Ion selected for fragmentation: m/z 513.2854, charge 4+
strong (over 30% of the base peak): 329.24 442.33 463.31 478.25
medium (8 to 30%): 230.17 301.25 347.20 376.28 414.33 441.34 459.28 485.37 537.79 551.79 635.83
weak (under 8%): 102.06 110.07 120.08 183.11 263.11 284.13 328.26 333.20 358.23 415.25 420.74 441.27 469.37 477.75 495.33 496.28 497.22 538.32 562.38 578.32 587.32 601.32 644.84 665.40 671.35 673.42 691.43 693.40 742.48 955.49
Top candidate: [+229.1629]-GATPHFDFVSAEVSK[+229.1629] - 99%
Elemental formula: C88[13C]8H146N20[15N]2O27; Monoisotopic mass: 2049.0937 Da; Matched intensity: 45%; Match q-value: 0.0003; Protein: 6,7-dimethyl-8-ribityllumazine synthase (ribH, B8FXB6); Location: 84-98; Measured neutral mass: 2049.112 Da; Order not fixed by the main ion series: G1-A2, P4-H5
Fragment assignments: {"478.25": "b7(2+)", "463.31": "y2", "230.17": "intact tag", "376.28": "y1", "551.79": "b8(2+)", "347.20": "b5(2+)", "459.28": "b3", "635.83": "b10-H2O(2+)", "562.38": "y3", "693.40": "b5", "420.74": "b6(2+)", "601.32": "b9(2+)", "110.07": "immonium H", "120.08": "immonium F", "102.06": "immonium E", "644.84": "b10(2+)", "441.27": "b3-H2O", "671.35": "b11-H2O(2+)", "673.42": "y4-H2O", "665.40": "a5", "691.43": "y4", "497.22": "internal PHFD", "538.32": "b4-H2O", "358.23": "b2", "955.49": "b7"}

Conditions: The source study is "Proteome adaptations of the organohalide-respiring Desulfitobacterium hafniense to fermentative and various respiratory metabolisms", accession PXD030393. Sample organism: Desulfitobacterium hafniense DCB-2. Sample conditions: strain: DCB-2; material: cells; extract: OFF-Gel peptide fraction; fraction: 05. Digestion of the proteins employed trypsin. Peptides were fragmented with HCD and the spectra were recorded on Orbitrap Fusion Lumos.